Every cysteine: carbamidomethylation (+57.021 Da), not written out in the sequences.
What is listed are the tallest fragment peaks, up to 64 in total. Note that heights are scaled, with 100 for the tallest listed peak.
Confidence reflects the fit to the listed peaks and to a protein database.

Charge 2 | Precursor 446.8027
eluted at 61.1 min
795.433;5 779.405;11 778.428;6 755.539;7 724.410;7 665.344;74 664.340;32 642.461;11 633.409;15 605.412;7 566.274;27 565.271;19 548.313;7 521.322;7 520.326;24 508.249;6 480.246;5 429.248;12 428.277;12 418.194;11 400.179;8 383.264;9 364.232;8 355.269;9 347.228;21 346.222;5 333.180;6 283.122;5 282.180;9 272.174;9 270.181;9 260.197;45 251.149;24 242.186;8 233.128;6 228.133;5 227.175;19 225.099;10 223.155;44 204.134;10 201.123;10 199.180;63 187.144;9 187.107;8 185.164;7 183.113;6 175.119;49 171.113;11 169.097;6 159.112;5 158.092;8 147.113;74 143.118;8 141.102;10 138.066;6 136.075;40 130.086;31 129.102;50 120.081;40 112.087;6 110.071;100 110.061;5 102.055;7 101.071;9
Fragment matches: y(1)+ +K 147.11, y(2)+ +I 260.20, y(6)+ 642.46, y(7)+ +I 755.54, b(2)+ +HI 251.15, b(3)+ +L 364.23, b(5)+ +VG 520.33, b(6)+ +I 633.41, y(1)-H2O+ 129.10, y(1)-NH3+ 130.09, y(2)-H2O+ 242.19, y(3)-H2O+ 355.27, b(3)-H2O+ 346.22, a(2)+ 223.16, a(6)+ 605.41, internal LVG 270.18, internal ILVG 383.26, immonium H 110.07
Assignment: HILVGIIK 0.99
PTMs: none
Calculated monoisotopic mass: 891.5906 Da
Error: +0.3 ppm
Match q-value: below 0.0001
Taxon: Cupriavidus metallidurans
Measured neutral mass: 891.591 Da
Order not shown by the fragments: V4-G5

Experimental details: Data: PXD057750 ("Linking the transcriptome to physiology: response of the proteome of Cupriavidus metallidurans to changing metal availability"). Sample species: Cupriavidus metallidurans CH34. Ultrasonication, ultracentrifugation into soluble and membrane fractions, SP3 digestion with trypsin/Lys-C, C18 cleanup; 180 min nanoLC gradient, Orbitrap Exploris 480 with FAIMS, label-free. The sample: medium: Tris-buffered mineral salt medium with sodium gluconate. The peptides come from proteins digested with trypsin. Instrument: Orbitrap Exploris 480 (fragmentation by HCD).